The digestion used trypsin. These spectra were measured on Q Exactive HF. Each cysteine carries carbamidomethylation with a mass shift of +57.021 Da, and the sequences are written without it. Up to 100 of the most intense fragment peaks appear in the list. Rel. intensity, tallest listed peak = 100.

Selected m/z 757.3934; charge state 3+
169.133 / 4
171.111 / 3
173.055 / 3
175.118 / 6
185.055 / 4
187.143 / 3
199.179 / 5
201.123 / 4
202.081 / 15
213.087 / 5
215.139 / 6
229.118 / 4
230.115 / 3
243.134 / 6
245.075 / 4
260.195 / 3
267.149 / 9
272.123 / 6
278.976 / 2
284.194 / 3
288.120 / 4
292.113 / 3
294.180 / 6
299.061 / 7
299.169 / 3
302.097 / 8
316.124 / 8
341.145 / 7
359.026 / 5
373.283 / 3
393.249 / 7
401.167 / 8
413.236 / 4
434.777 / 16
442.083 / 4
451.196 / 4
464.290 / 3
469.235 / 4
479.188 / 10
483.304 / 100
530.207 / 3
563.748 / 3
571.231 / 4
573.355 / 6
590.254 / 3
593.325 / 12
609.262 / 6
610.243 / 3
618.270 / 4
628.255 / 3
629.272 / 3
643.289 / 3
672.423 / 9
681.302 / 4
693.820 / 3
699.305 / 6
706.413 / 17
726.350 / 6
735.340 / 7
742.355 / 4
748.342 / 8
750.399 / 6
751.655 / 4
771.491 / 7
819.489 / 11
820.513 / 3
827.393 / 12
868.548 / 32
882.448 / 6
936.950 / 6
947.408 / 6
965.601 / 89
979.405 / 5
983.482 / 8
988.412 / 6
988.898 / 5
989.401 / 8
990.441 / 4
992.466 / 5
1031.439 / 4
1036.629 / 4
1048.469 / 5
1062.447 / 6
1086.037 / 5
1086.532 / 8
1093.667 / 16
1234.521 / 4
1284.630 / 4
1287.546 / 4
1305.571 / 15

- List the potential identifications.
  1. SNNYKPDQTEGAPPVVAEILK: 0.99

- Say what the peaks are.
  483.304  y9++
965.601  y9
868.548  y8
1093.667  y11
434.777  y8++
202.081  b2
1305.571  b12
593.325  internal-PPVVAE
479.188  b4
672.423  y6
316.124  b3
393.249  internal-PPVV
341.145  internal-PDQ
771.491  y7
609.262  b11-NH3++
215.139  internal-EI-CO
947.408  b8
243.134  internal-EI
573.355  y5
294.180  internal-PPV
1048.469  b9
213.087  internal-PD
571.231  internal-PDQTE
1036.629  y10
1287.546  b12-H2O
1234.521  b11
1031.439  b9-NH3
185.055  b2-NH3
288.120  internal-TEG
413.236  internal-VAEI
469.235  internal-KPDQ
628.255  internal-PDQTEG
171.111  internal-VA
187.143  y3++
590.254  b5-NH3
260.195  y2
373.283  y3

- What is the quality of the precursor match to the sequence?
  m/z (calc) = 757.3936; error = -0.3 ppm.

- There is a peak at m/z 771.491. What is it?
  The peak at m/z 771.491 is the ion y7, which here means the last 7 residues (VVAEILK), charge 1+.

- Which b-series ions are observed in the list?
  b2, b3, b4, b8, b9, b11 and b12.

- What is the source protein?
  Lyase (BATR1942_08790, A0ABM5LXT6), residues 28 to 48.